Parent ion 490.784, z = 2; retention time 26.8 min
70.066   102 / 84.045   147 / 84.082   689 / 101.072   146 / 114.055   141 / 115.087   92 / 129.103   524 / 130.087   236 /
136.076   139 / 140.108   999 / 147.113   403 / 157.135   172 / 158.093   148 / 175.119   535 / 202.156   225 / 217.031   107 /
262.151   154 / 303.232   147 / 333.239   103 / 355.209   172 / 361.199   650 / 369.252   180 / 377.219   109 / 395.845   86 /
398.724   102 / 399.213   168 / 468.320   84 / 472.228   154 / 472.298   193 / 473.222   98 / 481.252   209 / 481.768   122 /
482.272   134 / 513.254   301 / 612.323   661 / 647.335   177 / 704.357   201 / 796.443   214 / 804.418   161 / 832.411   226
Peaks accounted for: 175.119 [y1 +R]; 262.151 [y2 +S]; 399.213 [y3 +H]; 513.254 [y4 +N]; 612.323 [y5 +V]; 796.443 [y6 +K[+56.0262]]; 398.724 [y6²⁺]; 369.252 [b2 +K[+56.0262]K[+56.0262]]; 468.320 [b3 +V]; 158.093 [y1-NH3]; 157.135 [a1]; 482.272 [precursor-NH3²⁺]
Interpretation: K[+56.0262]K[+56.0262]VNHSR (fair, 80%); or [+56.0262]-KK[+56.0262]VNHSR (speculative, 5%)
Localization is not certain.
Protein: RNA polymerase II subunit A C-terminal domain phosphatase (CTDP1, Q9Y5B0)
Protein positions: 342-348
Taxon: Homo sapiens
Precursor neutral mass: 979.553 Da

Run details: Sample: Homo sapiens. The peptides come from proteins digested with trypsin. The instrument was Q Exactive HF, and the fragmentation method was HCD.